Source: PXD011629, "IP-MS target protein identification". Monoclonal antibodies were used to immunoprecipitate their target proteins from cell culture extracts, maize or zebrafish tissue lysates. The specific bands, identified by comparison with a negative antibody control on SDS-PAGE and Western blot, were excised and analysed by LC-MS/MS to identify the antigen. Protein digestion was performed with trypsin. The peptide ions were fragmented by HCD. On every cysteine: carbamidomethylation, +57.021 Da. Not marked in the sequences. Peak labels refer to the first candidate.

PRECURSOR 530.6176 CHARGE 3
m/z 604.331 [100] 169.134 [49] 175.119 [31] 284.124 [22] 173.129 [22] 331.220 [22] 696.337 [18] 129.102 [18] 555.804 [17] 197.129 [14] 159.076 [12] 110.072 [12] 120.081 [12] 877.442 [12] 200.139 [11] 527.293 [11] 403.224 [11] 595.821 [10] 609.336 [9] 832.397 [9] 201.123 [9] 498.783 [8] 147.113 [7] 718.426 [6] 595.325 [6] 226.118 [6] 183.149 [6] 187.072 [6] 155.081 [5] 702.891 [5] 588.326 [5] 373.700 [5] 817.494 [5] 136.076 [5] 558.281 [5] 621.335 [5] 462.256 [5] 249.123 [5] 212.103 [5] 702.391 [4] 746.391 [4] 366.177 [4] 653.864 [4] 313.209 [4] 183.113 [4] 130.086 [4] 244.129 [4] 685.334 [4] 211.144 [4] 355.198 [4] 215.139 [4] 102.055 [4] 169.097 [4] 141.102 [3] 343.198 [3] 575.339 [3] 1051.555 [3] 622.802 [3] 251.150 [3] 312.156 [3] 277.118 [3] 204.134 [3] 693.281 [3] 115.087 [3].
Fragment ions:
175.119  y1 +R
331.220  y2 +R
498.783  y9^2+
527.293  y10^2+ +G
555.804  y11^2+ +G
604.331  y12^2+ +P
653.864  y13^2+ +V
702.391  y14^2+ +P
187.072  b2 +DA
284.124  b3 +P
313.209  y2-H2O
595.325  y12-H2O^2+
595.821  y12-NH3^2+
159.076  a2
141.102  internal-AP-CO
155.081  internal-PG
169.097  internal-AP
169.134  internal-PV-CO
173.129  internal-LS-CO
183.113  internal-LS-H2O
197.129  internal-PV
201.123  internal-LS
212.103  internal-PGG
366.177  internal-PGGPG
702.891  y14^2+ M+1
Sequence: DAPVPGGPGPVLSDRR
Posterior probability: 99%
Not ruled out: n/a
PTMs: none
Chemical formula: C68H112N22O22
Theoretical neutral mass: 1588.8322 Da
Precursor error: -0.7 ppm
Intensity explained: 62%
Backbone bonds with an ion: 8 of 15
Protein: DENN domain-containing protein 4B (DENND4B, O75064)
Residues whose order the peaks leave open: D1-A2, P8-D14